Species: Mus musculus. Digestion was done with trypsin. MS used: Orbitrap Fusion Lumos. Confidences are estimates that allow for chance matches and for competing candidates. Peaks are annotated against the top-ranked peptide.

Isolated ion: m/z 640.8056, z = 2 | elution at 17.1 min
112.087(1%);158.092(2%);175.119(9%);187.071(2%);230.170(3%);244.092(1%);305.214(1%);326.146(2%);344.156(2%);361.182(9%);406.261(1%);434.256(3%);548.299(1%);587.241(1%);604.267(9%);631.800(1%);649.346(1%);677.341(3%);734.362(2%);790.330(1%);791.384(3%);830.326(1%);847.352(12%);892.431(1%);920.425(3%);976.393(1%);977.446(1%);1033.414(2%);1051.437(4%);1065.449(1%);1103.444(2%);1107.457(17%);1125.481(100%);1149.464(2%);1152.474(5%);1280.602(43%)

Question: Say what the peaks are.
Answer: 175.119 y1, 361.182 y3, 604.267 y6, 790.330 y8, 847.352 y9, 434.256 b1, 548.299 b3, 677.341 b4, 734.362 b5, 791.384 b6, 920.425 b7, 977.446 b8, 158.092 y1-17, 344.156 y3-17, 587.241 y6-17, 830.326 y9-17, 406.261 a1, 649.346 a4, 892.431 a7, 631.800 parent-18^2+, 1280.602 parent, 244.092 GGE internal, 112.087 immonium R-17, 305.214 tag ion

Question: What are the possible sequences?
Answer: [TMTpro]-EGGEGGEGER, 99%

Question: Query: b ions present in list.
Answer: b1, b3, b4, b5, b6, b7 and b8.

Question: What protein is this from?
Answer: Telomeric repeat-binding factor 2 (Terf2, O35144), residues 32 to 41.